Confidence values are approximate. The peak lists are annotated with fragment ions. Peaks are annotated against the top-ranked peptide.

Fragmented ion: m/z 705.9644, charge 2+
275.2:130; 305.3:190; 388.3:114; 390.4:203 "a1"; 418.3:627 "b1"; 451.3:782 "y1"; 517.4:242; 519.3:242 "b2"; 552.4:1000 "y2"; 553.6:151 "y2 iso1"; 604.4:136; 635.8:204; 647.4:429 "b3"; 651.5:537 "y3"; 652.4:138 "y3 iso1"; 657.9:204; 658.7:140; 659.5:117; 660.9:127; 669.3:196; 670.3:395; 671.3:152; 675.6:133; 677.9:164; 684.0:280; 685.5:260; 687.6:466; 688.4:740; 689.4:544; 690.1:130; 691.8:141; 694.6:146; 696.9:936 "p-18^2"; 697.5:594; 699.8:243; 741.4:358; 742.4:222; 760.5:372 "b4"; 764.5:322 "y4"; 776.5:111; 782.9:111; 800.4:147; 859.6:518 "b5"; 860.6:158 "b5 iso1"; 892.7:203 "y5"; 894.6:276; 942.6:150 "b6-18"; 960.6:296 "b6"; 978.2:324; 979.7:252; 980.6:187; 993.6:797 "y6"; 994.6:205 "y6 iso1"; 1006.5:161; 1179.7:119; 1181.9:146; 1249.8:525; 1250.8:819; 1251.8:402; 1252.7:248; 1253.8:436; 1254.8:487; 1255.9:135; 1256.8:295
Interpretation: [TMTpro]-LTQLVTK[TMTpro] [0.99]
Mods: a TMTpro tag on the N-terminus and a TMTpro tag on K7
Cleavages seen: 6 of 6
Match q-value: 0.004
Stretches of unproven order: none

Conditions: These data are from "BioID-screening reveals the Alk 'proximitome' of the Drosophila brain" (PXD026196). Material from Drosophila melanogaster was analysed. For digestion, trypsin was used. Acquisition: CID on Orbitrap Fusion Lumos. The fragment scans are low resolution (about ±0.5 m/z).